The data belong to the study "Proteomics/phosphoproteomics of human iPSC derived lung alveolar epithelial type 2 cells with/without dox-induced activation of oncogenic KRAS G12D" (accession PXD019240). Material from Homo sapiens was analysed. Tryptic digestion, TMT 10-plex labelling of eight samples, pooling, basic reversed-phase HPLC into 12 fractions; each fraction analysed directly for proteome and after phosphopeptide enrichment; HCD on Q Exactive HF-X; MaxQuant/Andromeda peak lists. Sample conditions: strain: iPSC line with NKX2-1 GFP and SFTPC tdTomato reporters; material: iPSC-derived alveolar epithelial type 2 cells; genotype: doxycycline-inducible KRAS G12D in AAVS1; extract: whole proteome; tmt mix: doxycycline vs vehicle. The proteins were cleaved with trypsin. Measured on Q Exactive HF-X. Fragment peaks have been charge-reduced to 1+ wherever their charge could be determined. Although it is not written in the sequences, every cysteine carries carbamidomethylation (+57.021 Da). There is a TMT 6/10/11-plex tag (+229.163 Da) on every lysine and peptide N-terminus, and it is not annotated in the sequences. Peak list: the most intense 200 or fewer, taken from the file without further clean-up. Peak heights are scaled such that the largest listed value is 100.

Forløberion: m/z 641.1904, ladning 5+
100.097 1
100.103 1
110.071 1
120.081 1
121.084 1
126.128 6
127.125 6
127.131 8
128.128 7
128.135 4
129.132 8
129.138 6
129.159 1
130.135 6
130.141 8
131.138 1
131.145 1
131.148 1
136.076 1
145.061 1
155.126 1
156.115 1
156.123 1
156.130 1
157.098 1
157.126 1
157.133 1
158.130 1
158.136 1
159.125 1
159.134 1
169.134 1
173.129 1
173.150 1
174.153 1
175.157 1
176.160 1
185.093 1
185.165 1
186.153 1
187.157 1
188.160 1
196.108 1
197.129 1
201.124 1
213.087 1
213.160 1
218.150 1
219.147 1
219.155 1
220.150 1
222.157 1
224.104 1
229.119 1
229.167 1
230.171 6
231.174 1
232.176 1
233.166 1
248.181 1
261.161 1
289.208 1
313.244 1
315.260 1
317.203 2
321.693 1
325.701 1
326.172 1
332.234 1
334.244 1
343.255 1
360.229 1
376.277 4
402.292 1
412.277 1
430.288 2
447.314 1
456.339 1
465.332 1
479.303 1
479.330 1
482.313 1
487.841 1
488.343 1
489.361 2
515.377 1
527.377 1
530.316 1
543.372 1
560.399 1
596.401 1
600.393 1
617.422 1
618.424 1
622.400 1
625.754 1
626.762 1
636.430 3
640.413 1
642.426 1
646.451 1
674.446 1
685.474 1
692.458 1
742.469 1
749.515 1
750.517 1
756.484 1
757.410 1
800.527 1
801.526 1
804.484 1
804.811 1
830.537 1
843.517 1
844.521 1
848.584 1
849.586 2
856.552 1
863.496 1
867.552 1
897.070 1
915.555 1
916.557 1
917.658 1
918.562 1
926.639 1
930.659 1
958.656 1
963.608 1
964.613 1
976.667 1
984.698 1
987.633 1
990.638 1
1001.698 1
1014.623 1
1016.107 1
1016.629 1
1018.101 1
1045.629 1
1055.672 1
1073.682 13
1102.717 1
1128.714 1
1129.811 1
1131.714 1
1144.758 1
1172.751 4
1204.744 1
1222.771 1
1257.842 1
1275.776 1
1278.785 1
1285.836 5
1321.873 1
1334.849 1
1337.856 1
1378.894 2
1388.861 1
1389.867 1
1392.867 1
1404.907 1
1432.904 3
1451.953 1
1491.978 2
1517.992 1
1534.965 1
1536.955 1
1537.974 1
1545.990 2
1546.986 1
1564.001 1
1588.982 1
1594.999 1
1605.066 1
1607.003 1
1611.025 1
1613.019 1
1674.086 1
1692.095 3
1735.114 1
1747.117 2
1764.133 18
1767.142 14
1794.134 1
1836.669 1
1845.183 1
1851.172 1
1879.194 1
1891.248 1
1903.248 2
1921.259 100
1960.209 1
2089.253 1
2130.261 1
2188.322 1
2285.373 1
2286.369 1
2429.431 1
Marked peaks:
120.081  imm(F)
121.084  imm(F) M+1
126.128  reporter
127.125  reporter
127.131  reporter
128.128  reporter
128.135  reporter
129.132  reporter
129.138  reporter
130.135  reporter
130.141  reporter
131.138  reporter
131.145  reporter
131.148  reporter
230.171  tag ion
231.174  tag ion M+1
232.176  tag ion M+2
315.260  a1
343.255  b1
376.277  y1
430.288  y2-NH3
447.314  y2
456.339  b2
527.377  b3
543.372  y3-NH3
560.399  y3
646.451  a4
674.446  b4
830.537  b6
843.517  y17^3
917.658  y4
1014.623  b8
1129.811  y6
1845.183  y10
1960.209  y11
2089.253  y12
2188.322  y13
2285.373  y14
2286.369  y14 M+1
2429.431  y16
Rank 1: IIAFVGSPVEDNEKDLVKLAK, 60%